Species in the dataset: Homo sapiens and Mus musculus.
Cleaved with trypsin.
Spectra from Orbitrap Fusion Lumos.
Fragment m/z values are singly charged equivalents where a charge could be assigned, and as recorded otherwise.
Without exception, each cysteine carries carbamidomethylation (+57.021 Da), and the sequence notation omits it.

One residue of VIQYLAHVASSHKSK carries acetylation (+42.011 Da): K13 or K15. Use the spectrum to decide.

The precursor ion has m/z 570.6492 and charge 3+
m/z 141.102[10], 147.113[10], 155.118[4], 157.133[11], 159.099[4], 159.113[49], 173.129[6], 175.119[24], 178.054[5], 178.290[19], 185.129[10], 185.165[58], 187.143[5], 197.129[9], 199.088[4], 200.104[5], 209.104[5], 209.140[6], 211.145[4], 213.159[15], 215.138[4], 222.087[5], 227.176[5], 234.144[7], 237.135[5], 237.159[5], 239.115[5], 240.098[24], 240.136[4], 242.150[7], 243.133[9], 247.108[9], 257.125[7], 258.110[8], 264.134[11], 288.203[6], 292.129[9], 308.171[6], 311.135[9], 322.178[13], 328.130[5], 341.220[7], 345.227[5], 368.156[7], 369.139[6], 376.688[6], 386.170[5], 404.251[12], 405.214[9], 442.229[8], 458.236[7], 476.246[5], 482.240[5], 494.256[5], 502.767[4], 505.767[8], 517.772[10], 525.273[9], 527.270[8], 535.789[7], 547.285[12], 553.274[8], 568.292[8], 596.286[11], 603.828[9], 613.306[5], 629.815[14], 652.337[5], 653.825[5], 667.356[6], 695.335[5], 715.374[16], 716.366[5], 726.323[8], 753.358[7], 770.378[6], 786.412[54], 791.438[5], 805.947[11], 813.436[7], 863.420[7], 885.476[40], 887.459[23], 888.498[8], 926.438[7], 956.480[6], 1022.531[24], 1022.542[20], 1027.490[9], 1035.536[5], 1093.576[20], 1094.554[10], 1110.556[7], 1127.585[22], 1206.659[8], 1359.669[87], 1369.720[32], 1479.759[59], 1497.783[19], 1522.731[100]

VIQYLAHVASSHK[Acetyl]SK, modified at K13. Looking at y1 at 147.113 and y2 at 234.144, the match is with K13, not with K15.

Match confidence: 0.90
Fragment assignments: y1 (147.113), y2 (234.144), y3 (404.251), y6 (715.374), y7 (786.412), y8 (885.476), y9 (1022.542), y10 (1093.576), y10²⁺ (547.285), y11 (1206.659), y11²⁺ (603.828), y12 (1369.720), y13 (1497.783), y14²⁺ (805.947), b2 (213.159), b3 (341.220), y9-H2O²⁺ (502.767), y13-H2O (1479.759), a2 (185.165), AHV internal (308.171), IQY internal (405.214), SSHK[Acetyl] internal (482.240)